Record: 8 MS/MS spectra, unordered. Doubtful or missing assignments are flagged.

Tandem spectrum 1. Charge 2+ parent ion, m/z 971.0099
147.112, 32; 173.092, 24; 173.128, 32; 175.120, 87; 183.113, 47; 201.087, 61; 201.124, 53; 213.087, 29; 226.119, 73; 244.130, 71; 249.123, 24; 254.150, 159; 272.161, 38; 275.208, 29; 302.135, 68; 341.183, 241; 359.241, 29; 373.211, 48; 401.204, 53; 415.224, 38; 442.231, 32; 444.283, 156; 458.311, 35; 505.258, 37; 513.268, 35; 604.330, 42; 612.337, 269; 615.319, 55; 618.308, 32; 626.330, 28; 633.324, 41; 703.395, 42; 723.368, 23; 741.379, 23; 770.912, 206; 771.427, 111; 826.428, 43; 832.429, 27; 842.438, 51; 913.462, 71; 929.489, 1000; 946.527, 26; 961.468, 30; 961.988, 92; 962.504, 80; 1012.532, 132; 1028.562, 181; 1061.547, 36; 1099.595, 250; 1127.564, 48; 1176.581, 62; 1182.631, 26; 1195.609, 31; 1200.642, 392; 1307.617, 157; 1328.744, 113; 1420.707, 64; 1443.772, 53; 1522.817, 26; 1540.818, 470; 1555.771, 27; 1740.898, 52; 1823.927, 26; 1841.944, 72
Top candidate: unknown
Observed mass: 1940.005 Da

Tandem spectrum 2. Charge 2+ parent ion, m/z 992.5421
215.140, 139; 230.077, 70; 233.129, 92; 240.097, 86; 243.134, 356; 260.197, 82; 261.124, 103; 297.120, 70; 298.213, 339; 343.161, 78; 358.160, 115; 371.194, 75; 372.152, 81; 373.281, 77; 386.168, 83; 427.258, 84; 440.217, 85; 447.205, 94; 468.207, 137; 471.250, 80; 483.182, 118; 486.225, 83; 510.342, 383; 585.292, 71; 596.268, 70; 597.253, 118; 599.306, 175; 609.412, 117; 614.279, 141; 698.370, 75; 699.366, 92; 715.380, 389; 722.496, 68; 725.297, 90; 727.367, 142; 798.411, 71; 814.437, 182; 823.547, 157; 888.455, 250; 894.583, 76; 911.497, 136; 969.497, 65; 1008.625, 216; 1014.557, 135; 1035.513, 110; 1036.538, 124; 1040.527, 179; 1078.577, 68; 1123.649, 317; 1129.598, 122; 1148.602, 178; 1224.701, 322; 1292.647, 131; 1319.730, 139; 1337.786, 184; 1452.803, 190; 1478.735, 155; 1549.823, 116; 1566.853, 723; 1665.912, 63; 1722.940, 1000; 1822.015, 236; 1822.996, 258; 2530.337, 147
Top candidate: unknown
Observed mass: 1983.070 Da

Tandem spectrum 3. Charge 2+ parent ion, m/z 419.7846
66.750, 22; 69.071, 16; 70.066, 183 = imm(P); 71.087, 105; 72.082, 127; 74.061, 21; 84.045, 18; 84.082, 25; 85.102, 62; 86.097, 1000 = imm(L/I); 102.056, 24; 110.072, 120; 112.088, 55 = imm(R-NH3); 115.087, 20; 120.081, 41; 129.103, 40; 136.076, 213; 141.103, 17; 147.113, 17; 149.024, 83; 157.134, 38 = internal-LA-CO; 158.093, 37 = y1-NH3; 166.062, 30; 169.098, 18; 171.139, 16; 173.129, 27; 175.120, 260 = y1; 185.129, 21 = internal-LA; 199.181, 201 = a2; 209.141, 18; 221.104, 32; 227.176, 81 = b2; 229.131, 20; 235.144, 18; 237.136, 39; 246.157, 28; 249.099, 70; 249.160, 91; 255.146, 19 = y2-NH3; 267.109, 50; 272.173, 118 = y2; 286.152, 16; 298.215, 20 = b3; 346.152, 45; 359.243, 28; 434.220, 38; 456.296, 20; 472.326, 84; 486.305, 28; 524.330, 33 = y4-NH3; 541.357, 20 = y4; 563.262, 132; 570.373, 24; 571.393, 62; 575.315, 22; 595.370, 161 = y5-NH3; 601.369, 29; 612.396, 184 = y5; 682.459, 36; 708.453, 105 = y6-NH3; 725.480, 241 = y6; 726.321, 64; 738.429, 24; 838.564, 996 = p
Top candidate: ILALRPR - 0.70
Observed mass: 837.555 Da

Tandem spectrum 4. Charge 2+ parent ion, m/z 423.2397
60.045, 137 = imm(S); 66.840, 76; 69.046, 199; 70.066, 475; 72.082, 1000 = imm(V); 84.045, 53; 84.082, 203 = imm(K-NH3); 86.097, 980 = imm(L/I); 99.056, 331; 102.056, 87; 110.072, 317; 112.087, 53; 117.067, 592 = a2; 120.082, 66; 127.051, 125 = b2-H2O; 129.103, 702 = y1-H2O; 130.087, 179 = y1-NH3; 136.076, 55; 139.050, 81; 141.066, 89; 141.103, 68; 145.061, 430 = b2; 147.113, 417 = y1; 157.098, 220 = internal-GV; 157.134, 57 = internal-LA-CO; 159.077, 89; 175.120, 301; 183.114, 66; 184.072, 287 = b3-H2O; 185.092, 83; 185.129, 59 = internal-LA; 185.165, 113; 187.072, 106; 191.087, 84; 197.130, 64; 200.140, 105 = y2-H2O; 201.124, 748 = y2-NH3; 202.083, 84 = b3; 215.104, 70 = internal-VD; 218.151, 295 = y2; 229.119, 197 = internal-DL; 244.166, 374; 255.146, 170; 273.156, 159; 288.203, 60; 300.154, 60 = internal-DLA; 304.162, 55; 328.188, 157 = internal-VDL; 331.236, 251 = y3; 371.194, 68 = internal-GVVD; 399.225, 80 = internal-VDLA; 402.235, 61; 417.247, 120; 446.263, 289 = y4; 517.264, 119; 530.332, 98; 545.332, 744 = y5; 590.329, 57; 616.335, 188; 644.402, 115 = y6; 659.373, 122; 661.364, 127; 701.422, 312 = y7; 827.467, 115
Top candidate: GSGVVDLAK - 0.99
Elemental formula: C36H64N10O13
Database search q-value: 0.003
Observed mass: 844.465 Da

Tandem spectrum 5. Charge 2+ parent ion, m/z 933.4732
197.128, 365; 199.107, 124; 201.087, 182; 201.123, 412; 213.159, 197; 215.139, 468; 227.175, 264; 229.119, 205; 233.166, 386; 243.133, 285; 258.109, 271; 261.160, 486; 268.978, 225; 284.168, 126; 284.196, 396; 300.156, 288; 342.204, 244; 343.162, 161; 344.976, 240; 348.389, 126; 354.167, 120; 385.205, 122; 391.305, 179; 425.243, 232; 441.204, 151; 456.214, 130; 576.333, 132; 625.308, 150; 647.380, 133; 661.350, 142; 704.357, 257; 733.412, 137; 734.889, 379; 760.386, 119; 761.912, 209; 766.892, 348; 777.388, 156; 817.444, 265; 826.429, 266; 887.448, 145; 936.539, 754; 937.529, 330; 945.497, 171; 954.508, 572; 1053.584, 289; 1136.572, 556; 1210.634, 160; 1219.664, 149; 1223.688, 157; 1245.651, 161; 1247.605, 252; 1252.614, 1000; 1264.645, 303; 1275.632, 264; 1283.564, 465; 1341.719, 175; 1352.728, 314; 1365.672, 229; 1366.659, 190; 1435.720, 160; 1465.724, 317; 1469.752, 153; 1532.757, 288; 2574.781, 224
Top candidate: not identified
Observed mass: 1864.932 Da

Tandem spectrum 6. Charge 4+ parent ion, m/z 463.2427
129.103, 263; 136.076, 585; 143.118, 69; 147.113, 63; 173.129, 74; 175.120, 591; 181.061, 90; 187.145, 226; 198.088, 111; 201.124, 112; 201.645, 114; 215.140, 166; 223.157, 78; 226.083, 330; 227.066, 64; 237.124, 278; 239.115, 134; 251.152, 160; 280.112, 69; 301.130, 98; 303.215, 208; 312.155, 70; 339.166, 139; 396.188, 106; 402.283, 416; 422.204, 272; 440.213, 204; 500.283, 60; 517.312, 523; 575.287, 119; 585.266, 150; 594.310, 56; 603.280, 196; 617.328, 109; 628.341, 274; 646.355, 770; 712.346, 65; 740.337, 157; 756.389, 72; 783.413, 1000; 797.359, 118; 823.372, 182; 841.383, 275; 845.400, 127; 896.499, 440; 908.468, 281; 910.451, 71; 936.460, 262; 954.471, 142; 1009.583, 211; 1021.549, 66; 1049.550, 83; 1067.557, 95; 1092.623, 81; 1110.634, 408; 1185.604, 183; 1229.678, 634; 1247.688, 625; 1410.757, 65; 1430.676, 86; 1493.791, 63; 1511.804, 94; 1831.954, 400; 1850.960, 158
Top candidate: unidentified
Observed mass: 1848.942 Da

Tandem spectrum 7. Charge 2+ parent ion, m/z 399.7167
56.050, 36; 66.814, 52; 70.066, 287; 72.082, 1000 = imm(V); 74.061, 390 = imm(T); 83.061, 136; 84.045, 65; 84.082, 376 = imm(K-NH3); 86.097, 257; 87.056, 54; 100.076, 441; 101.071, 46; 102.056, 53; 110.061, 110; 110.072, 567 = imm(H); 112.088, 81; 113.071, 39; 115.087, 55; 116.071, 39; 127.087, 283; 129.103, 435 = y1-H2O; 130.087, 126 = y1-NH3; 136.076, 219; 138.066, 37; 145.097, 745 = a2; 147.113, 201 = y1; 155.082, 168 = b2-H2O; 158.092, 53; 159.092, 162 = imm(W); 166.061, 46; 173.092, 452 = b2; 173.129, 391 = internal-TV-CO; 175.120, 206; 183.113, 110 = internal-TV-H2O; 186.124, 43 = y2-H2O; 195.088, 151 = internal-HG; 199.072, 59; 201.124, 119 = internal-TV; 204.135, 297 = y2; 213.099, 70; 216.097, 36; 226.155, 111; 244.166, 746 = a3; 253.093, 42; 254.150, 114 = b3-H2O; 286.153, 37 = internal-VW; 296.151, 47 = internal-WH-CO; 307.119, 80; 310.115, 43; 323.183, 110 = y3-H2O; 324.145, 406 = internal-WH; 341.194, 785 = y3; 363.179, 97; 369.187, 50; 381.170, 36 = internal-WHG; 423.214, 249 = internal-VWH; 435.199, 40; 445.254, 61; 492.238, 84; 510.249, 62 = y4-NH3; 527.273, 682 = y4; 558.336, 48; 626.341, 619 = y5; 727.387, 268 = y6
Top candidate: ATVWHGK - 0.98
Elemental formula: C37H55N11O9
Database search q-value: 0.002
Observed mass: 797.419 Da

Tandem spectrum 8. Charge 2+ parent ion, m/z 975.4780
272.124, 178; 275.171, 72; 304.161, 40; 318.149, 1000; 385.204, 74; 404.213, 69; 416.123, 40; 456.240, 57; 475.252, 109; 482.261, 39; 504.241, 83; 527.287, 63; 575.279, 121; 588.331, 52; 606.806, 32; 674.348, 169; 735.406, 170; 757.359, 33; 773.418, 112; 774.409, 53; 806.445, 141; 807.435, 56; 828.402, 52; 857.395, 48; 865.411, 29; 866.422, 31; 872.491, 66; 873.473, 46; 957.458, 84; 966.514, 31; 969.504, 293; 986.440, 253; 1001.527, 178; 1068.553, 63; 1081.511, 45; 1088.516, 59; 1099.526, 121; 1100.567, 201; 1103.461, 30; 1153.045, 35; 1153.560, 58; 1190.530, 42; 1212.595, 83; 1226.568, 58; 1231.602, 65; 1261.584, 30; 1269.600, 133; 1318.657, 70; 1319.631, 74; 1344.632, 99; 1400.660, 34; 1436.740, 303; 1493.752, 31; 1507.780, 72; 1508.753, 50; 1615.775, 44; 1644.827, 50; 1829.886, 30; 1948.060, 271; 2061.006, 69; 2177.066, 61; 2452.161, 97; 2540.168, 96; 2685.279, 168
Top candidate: none found
Observed mass: 1948.941 Da

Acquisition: The sample under study is from Streptomyces rimosus subsp. rimosus. Digest: trypsin. Data acquired on Q Exactive HF. Where isotope peaks gave a fragment's charge, it was converted to its singly charged m/z.